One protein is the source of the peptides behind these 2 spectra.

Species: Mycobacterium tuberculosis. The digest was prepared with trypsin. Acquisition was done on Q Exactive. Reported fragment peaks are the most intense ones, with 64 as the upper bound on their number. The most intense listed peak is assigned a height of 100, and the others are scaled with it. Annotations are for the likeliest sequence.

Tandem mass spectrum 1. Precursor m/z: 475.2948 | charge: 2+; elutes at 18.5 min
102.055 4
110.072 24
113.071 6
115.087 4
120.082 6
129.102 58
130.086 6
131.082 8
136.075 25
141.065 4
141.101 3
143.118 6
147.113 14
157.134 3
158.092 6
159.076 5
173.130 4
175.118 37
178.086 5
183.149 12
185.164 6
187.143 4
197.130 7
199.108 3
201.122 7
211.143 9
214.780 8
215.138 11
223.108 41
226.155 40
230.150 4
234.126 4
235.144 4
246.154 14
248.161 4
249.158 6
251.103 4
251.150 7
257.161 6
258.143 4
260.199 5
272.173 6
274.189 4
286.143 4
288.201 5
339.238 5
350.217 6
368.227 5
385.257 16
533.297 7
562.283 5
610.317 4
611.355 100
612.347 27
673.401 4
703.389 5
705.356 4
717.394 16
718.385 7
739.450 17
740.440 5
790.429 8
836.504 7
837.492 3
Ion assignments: {"175.118": "y1 +R", "288.201": "y2 +L", "385.257": "y3 +P", "611.355": "y5 +PE", "739.450": "y6 +K", "836.504": "y7 +P", "211.143": "b2 +LP", "339.238": "b3 +K", "158.092": "y1-NH3", "368.227": "y3-NH3", "183.149": "a2", "102.055": "immonium E"}
Peptide: LPKPEPLR - 0.99

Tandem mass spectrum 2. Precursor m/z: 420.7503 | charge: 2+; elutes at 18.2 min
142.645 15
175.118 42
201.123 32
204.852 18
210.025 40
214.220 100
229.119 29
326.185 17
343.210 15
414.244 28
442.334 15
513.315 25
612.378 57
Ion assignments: {"175.118": "y1 +R", "343.210": "y3 +PA", "414.244": "y4 +A", "513.315": "y5 +V", "612.378": "y6 +V", "229.119": "b2 +VE", "326.185": "y3-NH3", "201.123": "a2"}
Peptide: VEVVAPAR - 0.99

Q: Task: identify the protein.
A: GTP cyclohydrolase 1 type 2 homolog (Rv2230c, P9WFM1).

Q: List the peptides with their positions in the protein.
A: VEVVAPAR (201-208), LPKPEPLR (248-255).

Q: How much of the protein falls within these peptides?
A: Coverage = 16/379 residues = 4%.